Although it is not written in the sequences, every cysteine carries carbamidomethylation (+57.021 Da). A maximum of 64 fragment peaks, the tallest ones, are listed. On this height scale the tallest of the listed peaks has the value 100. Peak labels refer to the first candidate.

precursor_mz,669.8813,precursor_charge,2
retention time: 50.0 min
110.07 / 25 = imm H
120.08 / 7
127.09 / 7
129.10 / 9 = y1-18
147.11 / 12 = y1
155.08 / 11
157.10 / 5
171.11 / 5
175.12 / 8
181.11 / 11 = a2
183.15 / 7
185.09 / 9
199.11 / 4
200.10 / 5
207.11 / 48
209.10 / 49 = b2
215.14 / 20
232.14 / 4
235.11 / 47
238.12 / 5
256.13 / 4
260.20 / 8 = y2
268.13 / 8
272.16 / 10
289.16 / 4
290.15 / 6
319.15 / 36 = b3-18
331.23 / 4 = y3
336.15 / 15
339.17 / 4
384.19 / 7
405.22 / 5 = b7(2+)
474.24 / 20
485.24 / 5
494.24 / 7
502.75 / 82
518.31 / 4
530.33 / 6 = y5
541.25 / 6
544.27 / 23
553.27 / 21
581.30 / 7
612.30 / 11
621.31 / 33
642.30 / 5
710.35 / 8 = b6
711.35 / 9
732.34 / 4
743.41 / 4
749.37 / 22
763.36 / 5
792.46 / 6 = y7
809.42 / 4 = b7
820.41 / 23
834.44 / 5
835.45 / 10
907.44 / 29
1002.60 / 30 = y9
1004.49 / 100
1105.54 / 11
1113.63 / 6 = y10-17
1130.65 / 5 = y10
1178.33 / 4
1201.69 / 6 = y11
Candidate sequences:
1. HAQPIYVAQALK: high, 99%
Elemental formula: C62H99N17O16 | Monoisotopic mass: 1337.7456 Da | Share of listed intensity explained: 25% | Backbone bonds with an ion: 9 of 11 | Observed mass: 1337.748 Da | Order taken from the database: P4-I5, A8-Q9

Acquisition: Source species: Phaffia rhodozyma. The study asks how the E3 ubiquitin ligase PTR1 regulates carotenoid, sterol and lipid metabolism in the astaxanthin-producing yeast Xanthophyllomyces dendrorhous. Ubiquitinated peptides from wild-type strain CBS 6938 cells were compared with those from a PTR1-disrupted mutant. Sample details: strain: CBS 6938; material: cells; time: 12 h culture; extract: K-ε-GG ubiquitin remnant peptide enrichment. Digestion: trypsin. Instrument: Q Exactive HF-X (fragmentation by HCD).